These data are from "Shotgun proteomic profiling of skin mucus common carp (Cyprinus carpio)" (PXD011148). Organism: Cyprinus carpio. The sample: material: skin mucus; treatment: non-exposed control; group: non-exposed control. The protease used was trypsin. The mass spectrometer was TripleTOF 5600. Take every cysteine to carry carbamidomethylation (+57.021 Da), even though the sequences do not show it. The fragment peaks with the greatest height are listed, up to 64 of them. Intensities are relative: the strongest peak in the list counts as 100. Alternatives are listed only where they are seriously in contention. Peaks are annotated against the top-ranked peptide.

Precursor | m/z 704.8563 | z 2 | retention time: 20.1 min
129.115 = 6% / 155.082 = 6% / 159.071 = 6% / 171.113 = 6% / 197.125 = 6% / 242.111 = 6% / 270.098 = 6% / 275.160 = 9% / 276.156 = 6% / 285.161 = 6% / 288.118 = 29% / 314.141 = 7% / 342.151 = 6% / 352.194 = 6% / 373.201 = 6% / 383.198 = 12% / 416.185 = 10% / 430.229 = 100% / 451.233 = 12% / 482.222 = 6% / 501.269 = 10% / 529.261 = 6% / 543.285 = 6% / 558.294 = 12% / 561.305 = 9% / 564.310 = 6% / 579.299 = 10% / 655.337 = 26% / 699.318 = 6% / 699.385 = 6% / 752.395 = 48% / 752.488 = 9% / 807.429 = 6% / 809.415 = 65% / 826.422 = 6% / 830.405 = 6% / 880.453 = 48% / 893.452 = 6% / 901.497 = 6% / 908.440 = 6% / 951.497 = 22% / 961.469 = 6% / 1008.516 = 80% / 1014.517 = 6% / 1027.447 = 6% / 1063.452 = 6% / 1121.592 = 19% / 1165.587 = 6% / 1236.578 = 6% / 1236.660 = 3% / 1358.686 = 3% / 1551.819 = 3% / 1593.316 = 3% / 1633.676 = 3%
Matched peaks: 276.156 y2 +EK | 430.229 y4 +PG | 501.269 y5 +A | 558.294 y6 +G | 655.337 y7 +P | 752.395 y8 +P | 809.415 y9 +G | 880.453 y10 +A | 951.497 y11 +A | 1008.516 y12 +G | 1121.592 y13 +I | 561.305 y13++ | 288.118 b3 +TGE | 529.261 b6 +IGA | 908.440 b11 | 383.198 b4-H2O | 961.469 b12-H2O | 155.082 int GP | 171.113 int IG
Possible sequences: {"TGEIGAAGPPGAPGEK": "99%"}
Modifications: none; Monoisotopic mass: 1407.6994 Da; Precursor error: -1.0 ppm; Explained intensity: 70%; Bonds covered: 11 of 15; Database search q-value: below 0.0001; Precursor neutral mass: 1407.698 Da; Stretches of unproven order: T1-E3, P13-G14, E15-K16